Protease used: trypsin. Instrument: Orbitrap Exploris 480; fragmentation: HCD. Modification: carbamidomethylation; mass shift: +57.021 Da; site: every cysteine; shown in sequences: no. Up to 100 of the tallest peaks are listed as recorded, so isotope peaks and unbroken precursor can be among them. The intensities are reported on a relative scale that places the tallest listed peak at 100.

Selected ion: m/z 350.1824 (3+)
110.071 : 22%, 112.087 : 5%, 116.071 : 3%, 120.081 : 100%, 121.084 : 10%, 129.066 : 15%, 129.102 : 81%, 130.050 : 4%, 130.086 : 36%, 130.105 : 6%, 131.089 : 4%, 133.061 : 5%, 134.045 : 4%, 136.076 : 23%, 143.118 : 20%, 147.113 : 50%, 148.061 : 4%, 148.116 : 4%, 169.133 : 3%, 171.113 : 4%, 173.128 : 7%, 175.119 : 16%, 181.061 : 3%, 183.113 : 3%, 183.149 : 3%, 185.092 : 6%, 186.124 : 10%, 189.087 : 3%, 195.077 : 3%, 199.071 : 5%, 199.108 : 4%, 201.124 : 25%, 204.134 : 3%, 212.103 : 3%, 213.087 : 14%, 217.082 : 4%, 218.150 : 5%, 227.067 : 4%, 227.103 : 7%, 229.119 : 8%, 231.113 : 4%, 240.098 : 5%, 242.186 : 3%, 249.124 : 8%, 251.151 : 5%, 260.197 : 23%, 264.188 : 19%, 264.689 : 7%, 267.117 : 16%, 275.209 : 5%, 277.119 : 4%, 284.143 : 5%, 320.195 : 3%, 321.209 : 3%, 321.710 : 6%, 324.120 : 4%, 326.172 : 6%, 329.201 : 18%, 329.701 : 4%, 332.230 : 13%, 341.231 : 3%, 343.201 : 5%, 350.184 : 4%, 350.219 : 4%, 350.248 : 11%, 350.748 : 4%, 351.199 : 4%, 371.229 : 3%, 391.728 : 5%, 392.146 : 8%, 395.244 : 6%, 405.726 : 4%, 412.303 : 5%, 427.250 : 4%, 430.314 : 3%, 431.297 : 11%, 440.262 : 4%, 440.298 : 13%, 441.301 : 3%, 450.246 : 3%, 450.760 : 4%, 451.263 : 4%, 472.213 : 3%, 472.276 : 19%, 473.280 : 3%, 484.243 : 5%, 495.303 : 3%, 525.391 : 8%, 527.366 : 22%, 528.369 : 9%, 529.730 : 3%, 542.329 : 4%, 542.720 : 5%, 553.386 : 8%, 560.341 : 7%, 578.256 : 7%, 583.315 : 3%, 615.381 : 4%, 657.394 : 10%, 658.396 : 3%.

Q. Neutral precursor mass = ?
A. Mass (neutral) 1047.525 Da, computed as (m/z − 1.00728) × 3.

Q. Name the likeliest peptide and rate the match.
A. FEDPEVGKK - very high

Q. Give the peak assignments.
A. 120.081 immonium F; 121.084 immonium F isotope; 129.102 y1-H2O+; 130.086 y1-NH3+; 130.105 y1-H2O+ isotope; 131.089 y1-NH3+ isotope; 147.113 y1+; 148.116 y1+ isotope; 249.124 a2+; 275.209 y2+; 277.119 b2+; 320.195 y6-H2O++; 326.172 internal-PEV; 329.201 y6++; 329.701 y6++ isotope; 332.230 y3+; 350.184 precursor+++; 392.146 b3+; 431.297 y4+; 542.329 y5-H2O+; 560.341 y5+; 657.394 y6+; 658.396 y6+ isotope

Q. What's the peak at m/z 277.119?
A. Ion b2+ is the peak at m/z 277.119: the first 2 residues (FE), charge 1+.

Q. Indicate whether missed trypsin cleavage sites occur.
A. 1 in total, after K8.

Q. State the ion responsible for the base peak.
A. m/z 120.081 = immonium F; the immonium ion of phenylalanine.